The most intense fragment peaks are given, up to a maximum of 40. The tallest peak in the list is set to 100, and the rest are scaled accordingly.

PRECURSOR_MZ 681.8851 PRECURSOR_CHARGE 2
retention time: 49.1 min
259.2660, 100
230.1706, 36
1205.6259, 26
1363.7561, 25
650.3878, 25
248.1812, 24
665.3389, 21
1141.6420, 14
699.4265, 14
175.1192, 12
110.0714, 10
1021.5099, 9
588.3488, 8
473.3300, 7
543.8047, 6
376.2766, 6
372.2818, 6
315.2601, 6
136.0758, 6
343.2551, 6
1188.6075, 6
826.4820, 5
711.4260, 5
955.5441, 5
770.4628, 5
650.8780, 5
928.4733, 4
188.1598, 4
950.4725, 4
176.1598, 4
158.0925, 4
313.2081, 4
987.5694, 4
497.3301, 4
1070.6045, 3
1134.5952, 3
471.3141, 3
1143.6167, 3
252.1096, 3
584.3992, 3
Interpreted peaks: {"175.12": "y1 +R", "665.34": "y6", "343.26": "b1 +[TMT6plex]-L", "471.31": "b3 +AG", "584.40": "b4 +L", "158.09": "y1-NH3", "315.26": "a1", "136.08": "Y immonium", "230.17": "whole tag"}
Proposed peptide: [TMT6plex]-LAGLNAGQYAR
Estimated confidence: probable
Modified residues: a TMT 6/10/11-plex tag on the N-terminus | Chemical formula: C57[13C]4H100N17[15N]O17 | Backbone bonds with an ion: 5 of 10 | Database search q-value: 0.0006 | Source protein: Uncharacterized protein YtfP (ytfP, Q795R8) | Protein positions: 409-419 | Observed mass: 1361.756 Da | Residues whose order the peaks leave open: A2-G3, A6-A10

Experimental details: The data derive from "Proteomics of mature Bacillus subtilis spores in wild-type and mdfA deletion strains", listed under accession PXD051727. The analysed material came from Bacillus subtilis PY79. Sample details: strain: PY79; material: mature spores; extract: high pH reversed-phase peptide fraction; fraction: 4. Proteins were subjected to digestion with trypsin. Tandem mass spectra were obtained on Orbitrap Fusion.